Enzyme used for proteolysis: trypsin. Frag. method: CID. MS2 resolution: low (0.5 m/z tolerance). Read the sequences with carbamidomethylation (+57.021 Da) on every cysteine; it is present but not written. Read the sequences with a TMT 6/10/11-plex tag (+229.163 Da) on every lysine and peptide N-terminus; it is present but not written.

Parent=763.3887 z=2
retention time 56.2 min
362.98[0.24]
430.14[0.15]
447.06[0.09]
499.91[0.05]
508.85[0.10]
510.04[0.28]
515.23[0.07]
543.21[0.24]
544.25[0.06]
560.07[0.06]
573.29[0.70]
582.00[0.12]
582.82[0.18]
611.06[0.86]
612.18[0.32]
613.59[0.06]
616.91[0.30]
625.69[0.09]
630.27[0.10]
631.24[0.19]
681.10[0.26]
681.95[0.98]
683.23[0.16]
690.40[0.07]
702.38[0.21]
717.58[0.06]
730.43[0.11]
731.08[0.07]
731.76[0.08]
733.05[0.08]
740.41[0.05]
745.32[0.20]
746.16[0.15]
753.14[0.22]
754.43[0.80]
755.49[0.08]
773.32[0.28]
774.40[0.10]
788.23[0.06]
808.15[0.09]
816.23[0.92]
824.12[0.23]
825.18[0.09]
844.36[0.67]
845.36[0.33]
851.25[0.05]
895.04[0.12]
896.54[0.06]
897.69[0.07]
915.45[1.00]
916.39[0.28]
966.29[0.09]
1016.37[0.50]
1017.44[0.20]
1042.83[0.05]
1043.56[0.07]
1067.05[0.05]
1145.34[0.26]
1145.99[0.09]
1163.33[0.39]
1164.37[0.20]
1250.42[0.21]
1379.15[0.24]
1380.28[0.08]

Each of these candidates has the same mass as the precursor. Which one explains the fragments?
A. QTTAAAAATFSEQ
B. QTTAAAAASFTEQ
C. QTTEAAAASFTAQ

Candidate A, QTTAAAAATFSEQ. Per candidate, the matched b and y ions number 18 for A, 14 for B and 3 for C.

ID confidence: confident
Annotated peaks:
  915.45 b8+
  681.95 y6+
  611.06 y5+
  754.43 precursor-H2O++
  844.36 b7+
  1016.37 b9+
  1163.33 b10+
  845.36 b7+ isotope
  612.18 y5+ isotope
  510.04 y4+
  916.39 b8+ isotope
  773.32 b6+
  1145.34 b10-H2O+
  543.21 b3-NH3+
  362.98 y3+
  824.12 y8+
  753.14 y7+
  702.38 b5+
  1250.42 b11+
  1164.37 b10+ isotope
  1017.44 b9+ isotope
  631.24 b4+
  895.04 y9+
  774.40 b6+ isotope
  825.18 y8+ isotope
  966.29 y10+
  560.07 b3+
  544.25 b3-NH3+ isotope